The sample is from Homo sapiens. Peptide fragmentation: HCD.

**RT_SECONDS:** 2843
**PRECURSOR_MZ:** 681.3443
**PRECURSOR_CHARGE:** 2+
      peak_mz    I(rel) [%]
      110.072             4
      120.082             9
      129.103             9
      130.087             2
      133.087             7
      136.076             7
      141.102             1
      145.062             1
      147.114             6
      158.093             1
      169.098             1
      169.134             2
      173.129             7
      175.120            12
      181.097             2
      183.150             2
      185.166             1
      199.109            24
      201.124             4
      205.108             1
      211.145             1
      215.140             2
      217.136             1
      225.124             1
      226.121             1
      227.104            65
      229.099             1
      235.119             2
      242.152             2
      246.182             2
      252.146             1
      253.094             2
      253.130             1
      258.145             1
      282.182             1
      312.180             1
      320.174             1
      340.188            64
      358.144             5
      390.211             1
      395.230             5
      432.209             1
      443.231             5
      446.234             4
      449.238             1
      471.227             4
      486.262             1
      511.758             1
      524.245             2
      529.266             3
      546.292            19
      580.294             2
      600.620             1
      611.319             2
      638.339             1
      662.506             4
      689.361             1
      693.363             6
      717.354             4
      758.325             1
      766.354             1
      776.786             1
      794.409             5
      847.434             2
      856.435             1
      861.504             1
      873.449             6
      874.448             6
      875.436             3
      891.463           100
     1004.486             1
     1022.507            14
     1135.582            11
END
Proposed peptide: PELMPTFPHHR (very high)
Molecular formula: C62H92N18O15S; Calculated monoisotopic mass: 1360.6710 Da; Error: +2.2 ppm; Matched intensity: 78%; Protein: Cyclin-dependent kinase 10 (CDK10, Q15131); Species: Homo sapiens; Observed mass: 1360.674 Da
What each peak is: 110.07 immonium H, 120.08 immonium F, 158.09 y1-NH3, 175.12 y1, 199.11 a2, 227.10 b2, 229.10 int(MP), 235.12 int(PH), 312.18 y2, 340.19 b3, 432.21 y3-NH3, 443.23 a4, 446.23 y7^2, 449.24 y3, 471.23 b4, 511.76 y8^2, 529.27 y4-NH3, 546.29 y4, 580.29 int(PTFPH), 693.36 y5, 717.35 int(PTFPHH), 794.41 y6, 873.45 y7-H2O, 874.45 y7-H2O+i, 891.46 y7, 1004.49 y8-H2O, 1022.51 y8, 1135.58 y9